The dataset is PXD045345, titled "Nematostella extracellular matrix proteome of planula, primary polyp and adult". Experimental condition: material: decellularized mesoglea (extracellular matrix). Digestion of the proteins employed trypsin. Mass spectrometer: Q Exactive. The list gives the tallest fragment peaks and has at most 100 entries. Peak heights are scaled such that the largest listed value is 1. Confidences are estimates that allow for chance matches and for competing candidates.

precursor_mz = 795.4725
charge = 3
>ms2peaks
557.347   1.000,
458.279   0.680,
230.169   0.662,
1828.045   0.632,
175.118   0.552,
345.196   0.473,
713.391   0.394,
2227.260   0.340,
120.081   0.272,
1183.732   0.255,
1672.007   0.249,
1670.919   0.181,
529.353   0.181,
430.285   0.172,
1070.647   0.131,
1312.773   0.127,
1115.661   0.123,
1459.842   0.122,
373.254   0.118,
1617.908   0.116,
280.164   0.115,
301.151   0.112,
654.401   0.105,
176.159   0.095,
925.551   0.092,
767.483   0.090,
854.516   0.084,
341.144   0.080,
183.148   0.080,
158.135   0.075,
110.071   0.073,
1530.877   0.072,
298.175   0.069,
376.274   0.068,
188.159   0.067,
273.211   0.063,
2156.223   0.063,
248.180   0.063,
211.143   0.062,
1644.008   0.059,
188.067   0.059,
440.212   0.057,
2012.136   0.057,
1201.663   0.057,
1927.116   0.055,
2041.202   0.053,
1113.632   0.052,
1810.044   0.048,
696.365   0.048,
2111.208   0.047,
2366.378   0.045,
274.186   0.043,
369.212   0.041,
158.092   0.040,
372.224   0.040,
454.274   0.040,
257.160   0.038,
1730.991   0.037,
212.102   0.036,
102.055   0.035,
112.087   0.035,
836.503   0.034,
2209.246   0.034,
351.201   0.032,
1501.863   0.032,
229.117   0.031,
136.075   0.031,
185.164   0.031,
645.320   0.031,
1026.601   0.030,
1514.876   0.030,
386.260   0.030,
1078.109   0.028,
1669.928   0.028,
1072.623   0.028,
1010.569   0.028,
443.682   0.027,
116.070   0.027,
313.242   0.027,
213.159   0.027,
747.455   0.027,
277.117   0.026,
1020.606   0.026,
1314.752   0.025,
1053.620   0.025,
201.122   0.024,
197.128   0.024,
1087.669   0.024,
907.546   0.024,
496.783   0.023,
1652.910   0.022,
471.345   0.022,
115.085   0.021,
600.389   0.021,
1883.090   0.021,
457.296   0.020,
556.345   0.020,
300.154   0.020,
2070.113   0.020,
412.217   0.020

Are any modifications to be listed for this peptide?
Yes. Reportable: a TMT 6/10/11-plex tag on the N-terminus and a TMT 6/10/11-plex tag on K11.

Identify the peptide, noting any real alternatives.
[TMT6plex]-DLVPLSAFELK[TMT6plex]PNEVVR
How sure: 0.99

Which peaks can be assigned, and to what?
102.055,immonium E
112.087,immonium R-NH3
120.081,immonium F
158.092,y1-NH3
175.118,y1
183.148,int(PL-CO)
185.164,int(LV-CO)
197.128,int(VP)
201.122,int(LS)
211.143,int(PL)
212.102,int(PN)
213.159,int(LV)
229.117,int(EV)
230.169,cleaved tag
257.160,y2-NH3
274.186,y2
277.117,int(FE)
280.164,int(PLS-H2O)
298.175,int(PLS)
341.144,int(PNE)
345.196,b1
369.212,int(PLSA)
373.254,y3
430.285,a2
440.212,int(PNEV)
458.279,b2
471.345,int(LK[TMT6plex])
529.353,a3
557.347,b3
600.389,int(ELK[TMT6plex])
645.320,int(PLSAFE)
654.401,b4
696.365,y6-NH3
713.391,y6
747.455,int(FELK[TMT6plex])
767.483,b5
836.503,b11(2+)
854.516,b6
907.546,b7-H2O
925.551,b7
1020.606,y16(2+)
1053.620,y7-NH3
1070.647,y7
1072.623,b8
1183.732,y8
1201.663,b9
1312.773,y9
1314.752,b10
1459.842,y10
1530.877,y11
1617.908,y12
1644.008,a11
1672.007,b11
1730.991,y13
1810.044,y14-H2O
1828.045,y14
1883.090,b13
1927.116,y15
2012.136,b14
2111.208,b15

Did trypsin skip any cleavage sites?
No site was missed.